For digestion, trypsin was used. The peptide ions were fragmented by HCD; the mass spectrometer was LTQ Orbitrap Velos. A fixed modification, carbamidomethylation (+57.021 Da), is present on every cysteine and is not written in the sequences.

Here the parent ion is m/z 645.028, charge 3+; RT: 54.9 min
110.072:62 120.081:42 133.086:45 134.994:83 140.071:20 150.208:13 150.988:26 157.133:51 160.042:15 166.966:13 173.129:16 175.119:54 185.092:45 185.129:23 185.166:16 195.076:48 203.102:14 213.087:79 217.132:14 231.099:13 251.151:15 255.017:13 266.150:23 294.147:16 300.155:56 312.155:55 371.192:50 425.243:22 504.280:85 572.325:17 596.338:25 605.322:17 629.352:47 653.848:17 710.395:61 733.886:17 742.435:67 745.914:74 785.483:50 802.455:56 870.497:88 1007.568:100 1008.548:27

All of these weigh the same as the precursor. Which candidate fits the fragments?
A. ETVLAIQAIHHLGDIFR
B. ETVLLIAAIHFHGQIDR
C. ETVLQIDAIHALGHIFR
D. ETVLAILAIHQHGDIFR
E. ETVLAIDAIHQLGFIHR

Result: E, ETVLAIDAIHQLGFIHR.

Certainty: 99%
Peak identities: 175.12 (y1 +R), 572.33 (y4 +FIH), 629.35 (y5 +G), 742.44 (y6 +L), 870.50 (y7 +Q), 1007.57 (y8 +H), 504.28 (y8 2+), 596.34 (y10 2+ +AI), 653.85 (y11 2+ +D), 710.40 (y12 2+ +I), 745.91 (y13 2+ +A), 802.46 (y14 2+ +L), 231.10 (b2 +ET), 213.09 (b2-H2O), 312.16 (b3-H2O), 425.24 (b4-H2O), 203.10 (a2), 157.13 (internal LA-CO), 185.13 (internal LA), 251.15 (internal IH), 300.16 (internal AID), 371.19 (internal AIDA), 110.07 (immonium H), 120.08 (immonium F)